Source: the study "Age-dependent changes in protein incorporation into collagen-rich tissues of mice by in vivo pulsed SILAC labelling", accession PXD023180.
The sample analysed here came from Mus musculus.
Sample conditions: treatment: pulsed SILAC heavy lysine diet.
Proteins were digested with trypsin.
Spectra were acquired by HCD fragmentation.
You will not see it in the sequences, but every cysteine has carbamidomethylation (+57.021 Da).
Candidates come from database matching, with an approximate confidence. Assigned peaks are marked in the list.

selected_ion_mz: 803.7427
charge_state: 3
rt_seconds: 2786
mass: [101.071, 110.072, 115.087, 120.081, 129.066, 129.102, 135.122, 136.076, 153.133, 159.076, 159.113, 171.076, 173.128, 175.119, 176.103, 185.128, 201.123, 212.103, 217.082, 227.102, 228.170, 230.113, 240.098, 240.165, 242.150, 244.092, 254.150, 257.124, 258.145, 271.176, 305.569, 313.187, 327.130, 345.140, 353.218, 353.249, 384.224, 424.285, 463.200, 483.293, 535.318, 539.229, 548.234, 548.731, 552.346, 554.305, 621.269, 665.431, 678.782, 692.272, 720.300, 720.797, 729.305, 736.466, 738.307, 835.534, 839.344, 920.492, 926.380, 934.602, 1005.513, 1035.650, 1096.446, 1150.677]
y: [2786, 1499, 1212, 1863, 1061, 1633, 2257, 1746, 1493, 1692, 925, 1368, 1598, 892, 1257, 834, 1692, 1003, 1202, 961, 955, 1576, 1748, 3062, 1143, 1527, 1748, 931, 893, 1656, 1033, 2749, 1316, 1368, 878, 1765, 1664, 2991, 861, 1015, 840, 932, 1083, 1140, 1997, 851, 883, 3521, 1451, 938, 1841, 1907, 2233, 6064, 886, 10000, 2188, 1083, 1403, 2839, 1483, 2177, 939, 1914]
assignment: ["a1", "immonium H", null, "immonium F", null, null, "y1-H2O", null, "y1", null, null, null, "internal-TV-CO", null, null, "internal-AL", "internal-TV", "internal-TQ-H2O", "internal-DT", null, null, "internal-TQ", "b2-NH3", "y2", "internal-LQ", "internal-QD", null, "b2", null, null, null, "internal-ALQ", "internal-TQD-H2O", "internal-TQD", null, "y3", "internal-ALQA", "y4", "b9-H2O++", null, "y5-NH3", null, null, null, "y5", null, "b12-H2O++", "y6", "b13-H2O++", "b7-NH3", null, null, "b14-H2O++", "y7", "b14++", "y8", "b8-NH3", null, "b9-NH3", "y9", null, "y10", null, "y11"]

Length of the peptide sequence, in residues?
23 residues in total.

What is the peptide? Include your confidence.
QQNSHGGFSSTQDTVVALQALSK(+6)
Certainty: 99%